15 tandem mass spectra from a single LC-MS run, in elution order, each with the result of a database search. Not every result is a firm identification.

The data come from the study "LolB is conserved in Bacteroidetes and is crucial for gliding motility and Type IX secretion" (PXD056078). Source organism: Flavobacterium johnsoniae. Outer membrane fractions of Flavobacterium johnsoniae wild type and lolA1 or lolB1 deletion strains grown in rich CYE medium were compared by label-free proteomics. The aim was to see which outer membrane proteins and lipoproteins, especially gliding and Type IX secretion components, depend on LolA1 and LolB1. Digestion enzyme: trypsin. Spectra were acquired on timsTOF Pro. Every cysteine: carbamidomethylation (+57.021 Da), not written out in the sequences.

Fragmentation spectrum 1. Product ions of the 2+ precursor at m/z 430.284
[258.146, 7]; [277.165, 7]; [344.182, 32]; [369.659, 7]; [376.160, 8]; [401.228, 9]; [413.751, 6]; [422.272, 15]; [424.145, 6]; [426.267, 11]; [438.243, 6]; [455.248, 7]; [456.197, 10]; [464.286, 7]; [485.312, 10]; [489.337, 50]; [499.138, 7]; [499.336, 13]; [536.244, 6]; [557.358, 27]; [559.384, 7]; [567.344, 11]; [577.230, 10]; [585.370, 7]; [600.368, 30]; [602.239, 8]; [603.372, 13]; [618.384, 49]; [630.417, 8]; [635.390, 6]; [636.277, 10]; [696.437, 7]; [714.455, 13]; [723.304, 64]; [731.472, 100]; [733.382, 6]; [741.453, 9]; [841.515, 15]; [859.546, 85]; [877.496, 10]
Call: no reliable match
Neutral mass: 858.553 Da

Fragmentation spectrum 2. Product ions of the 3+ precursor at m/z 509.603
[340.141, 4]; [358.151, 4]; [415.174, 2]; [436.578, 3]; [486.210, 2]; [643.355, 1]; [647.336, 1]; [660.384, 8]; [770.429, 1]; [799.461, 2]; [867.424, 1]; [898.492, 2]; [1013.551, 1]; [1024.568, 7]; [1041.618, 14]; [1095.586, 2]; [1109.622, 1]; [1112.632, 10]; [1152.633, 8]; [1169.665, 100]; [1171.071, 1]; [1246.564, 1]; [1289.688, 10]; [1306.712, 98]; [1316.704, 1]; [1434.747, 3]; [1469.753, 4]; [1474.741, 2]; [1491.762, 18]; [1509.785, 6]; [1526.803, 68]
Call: GYHGAPQRPYKPR, highly likely, 90%
Neutral mass: 1525.787 Da | Residues whose order the peaks leave open: G1-Y2, P6-R8, P9-R13
Annotated peaks: 660.384 -> y(5), 1112.632 -> y(9), 1169.665 -> y(10), 1306.712 -> y(11), 358.151 -> b(3), 415.174 -> b(4), 486.210 -> b(5), 867.424 -> b(8), 643.355 -> y(5)-17, 799.461 -> y(6)-17, 1024.568 -> y(8)-17, 1152.633 -> y(10)-17, 1289.688 -> y(11)-17, 340.141 -> b(3)-18, 1526.803 -> p, 770.429 -> int(PQRPYK)

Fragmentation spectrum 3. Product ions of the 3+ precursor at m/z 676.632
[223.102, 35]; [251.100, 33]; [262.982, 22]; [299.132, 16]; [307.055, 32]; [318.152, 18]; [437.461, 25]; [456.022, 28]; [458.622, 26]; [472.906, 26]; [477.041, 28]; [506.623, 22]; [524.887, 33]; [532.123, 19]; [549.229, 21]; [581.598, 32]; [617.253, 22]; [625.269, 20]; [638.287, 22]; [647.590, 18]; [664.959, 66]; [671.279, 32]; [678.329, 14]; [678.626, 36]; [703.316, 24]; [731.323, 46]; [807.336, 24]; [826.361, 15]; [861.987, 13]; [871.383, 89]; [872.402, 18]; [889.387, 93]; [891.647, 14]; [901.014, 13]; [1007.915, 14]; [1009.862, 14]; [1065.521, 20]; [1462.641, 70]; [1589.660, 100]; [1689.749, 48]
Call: unassigned
Neutral mass: 2026.874 Da

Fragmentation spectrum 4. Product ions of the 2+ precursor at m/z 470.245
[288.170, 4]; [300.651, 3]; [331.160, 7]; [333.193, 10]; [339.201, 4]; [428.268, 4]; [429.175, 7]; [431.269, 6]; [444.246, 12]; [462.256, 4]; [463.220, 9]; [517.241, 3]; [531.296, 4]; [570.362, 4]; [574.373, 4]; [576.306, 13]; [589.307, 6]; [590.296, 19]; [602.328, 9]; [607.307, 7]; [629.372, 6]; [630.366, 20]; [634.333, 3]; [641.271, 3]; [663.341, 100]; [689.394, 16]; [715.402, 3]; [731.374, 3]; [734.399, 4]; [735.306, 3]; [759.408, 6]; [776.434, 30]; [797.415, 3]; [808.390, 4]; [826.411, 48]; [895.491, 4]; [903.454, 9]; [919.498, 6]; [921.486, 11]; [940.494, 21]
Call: YSDKIWK, more likely than not, 70%
Neutral mass: 938.475 Da
Annotated peaks: 333.193 -> y(2), 574.373 -> y(4), 689.394 -> y(5), 776.434 -> y(6), 607.307 -> b(5), 428.268 -> y(3)-18, 759.408 -> y(6)-17, 589.307 -> b(5)-18

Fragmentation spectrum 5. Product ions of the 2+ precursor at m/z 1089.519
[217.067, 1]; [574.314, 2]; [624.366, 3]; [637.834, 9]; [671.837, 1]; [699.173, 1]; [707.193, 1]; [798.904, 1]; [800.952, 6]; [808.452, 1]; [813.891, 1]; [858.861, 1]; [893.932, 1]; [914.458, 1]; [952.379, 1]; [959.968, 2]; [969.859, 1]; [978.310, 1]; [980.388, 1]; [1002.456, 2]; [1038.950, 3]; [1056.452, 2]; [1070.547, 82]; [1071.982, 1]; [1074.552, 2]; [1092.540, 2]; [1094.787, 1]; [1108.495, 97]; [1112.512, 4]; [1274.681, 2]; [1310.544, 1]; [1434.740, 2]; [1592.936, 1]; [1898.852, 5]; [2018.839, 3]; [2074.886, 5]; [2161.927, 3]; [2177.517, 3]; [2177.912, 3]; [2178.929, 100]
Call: not identified
Neutral mass: 2177.023 Da

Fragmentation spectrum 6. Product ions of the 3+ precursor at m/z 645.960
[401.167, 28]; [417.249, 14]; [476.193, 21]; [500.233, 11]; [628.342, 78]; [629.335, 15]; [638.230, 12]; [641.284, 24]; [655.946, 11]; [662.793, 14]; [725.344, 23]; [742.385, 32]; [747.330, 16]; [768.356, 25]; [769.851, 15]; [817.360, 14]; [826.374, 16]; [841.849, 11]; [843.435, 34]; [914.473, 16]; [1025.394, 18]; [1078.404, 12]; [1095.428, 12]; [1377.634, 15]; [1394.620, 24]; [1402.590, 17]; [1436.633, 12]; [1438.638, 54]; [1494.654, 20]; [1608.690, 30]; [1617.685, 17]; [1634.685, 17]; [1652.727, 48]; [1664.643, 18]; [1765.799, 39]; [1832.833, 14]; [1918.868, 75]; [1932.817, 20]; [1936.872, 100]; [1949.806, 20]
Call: no peptide assigned
Neutral mass: 1934.858 Da

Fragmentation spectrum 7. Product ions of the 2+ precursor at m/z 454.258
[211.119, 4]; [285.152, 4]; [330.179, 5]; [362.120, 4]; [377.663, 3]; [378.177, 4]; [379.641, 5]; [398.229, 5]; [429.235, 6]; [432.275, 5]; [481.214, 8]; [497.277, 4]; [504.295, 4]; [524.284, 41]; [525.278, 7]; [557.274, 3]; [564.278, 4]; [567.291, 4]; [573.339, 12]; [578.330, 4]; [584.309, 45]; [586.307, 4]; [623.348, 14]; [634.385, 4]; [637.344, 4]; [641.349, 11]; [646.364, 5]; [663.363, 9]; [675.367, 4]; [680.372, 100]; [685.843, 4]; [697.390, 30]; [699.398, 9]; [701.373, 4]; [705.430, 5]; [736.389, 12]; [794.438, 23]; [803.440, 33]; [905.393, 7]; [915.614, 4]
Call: NLGVFTTR, about even, 40%
Neutral mass: 906.501 Da
Annotated peaks: 524.284 -> y(4), 623.348 -> y(5), 680.372 -> y(6), 285.152 -> b(3)

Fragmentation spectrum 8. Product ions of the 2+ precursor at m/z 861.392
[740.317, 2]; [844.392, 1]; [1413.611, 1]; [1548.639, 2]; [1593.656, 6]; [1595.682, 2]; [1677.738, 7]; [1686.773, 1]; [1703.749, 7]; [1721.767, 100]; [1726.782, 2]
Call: unknown
Neutral mass: 1720.769 Da

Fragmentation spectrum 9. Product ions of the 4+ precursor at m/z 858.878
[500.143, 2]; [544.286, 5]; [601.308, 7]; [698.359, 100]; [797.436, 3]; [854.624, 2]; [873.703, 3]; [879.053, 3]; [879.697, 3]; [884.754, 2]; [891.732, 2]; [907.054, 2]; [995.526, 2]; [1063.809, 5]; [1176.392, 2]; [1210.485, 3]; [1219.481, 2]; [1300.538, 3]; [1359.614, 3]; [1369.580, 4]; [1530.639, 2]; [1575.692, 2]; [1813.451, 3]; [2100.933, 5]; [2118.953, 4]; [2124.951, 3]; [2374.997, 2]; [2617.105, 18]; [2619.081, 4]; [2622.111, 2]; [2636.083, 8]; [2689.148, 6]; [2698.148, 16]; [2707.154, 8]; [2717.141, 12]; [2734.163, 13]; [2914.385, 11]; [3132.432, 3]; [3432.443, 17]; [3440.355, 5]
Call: unknown
Neutral mass: 3431.483 Da
Some peaks fit a peptide that may have been co-isolated: ENGGCPFLDADKDGVLDKDDDCPTVPGPASNR [z=4] - 544.286 -> y(5), 601.308 -> y(6), 698.359 -> y(7), 995.526 -> y(10), 2734.163 -> b(25)

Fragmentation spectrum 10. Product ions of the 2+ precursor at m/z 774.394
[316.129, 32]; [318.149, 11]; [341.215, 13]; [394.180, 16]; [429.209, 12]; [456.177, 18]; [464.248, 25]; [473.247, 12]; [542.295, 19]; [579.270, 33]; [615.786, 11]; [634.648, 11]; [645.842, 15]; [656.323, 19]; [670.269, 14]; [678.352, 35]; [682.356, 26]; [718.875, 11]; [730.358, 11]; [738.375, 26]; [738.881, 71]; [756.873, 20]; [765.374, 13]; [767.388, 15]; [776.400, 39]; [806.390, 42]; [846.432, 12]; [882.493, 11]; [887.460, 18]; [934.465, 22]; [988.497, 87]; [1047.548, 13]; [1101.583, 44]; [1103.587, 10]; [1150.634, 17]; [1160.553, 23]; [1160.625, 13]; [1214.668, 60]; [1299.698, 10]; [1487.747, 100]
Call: unassigned
Neutral mass: 1546.773 Da

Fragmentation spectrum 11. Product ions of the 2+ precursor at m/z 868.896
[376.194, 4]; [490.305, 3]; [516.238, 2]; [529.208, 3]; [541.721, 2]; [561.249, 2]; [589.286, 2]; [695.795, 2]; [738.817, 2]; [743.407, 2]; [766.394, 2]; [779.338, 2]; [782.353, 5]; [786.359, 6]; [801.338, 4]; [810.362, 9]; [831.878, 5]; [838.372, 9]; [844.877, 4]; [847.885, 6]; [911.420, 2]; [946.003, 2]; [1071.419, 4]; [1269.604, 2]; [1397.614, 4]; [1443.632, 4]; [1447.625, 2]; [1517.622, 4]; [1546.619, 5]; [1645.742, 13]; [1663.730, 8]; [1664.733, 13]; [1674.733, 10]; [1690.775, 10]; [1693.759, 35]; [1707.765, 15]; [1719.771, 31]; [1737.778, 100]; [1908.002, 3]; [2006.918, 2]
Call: none found
Neutral mass: 1735.777 Da

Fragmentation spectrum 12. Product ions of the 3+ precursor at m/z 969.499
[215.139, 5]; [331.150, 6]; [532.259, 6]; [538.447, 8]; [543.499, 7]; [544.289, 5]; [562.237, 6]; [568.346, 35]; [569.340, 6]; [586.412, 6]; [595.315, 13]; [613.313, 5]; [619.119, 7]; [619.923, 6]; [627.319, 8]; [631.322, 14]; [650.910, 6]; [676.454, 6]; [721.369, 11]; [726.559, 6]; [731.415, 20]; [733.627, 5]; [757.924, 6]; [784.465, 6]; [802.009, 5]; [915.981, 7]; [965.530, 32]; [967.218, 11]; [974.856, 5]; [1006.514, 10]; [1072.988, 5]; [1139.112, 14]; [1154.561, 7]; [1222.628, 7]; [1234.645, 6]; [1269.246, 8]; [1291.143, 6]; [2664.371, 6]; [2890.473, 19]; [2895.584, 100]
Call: unidentified
Neutral mass: 2905.475 Da

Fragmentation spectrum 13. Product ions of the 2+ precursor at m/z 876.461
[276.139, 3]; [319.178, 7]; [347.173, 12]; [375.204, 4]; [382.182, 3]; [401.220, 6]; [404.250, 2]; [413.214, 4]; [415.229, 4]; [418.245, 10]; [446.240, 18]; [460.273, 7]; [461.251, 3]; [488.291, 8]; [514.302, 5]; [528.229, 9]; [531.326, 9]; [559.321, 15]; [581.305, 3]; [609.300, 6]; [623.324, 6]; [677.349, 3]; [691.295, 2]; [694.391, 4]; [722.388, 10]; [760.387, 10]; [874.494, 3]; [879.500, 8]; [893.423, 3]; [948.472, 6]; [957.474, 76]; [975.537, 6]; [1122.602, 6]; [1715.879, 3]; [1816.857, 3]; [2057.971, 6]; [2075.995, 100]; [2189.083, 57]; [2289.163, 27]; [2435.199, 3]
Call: TIEESAEIFTNIISGK, about even, 60%
Neutral mass: 1750.907 Da
Annotated peaks: 404.250 -> y(4), 879.500 -> y(8), 975.537 -> y(9)-17, 760.387 -> y(14)-18^2

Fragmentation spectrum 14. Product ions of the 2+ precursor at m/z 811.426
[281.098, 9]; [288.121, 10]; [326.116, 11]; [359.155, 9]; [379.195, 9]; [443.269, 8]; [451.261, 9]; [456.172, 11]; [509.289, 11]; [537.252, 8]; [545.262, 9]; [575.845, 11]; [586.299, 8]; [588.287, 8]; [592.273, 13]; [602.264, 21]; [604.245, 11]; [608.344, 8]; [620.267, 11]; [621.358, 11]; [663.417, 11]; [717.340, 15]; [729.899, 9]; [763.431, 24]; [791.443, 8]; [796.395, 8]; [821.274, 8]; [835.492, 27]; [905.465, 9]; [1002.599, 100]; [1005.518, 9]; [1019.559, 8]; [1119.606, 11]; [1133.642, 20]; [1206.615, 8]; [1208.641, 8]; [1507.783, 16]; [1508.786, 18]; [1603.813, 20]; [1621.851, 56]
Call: none found
Neutral mass: 1620.837 Da

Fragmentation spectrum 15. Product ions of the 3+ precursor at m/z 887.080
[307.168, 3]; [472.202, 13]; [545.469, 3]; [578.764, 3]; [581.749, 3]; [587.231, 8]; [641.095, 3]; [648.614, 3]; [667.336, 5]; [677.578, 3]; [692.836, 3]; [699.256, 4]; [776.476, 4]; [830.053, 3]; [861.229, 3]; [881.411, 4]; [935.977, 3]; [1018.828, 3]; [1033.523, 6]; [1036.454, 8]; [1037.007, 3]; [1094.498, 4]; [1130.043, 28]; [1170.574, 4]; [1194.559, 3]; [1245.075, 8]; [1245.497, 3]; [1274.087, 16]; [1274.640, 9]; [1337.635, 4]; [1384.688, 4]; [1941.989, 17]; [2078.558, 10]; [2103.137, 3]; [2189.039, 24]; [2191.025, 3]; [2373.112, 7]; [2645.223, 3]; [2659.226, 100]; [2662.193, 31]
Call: none found
Neutral mass: 2658.218 Da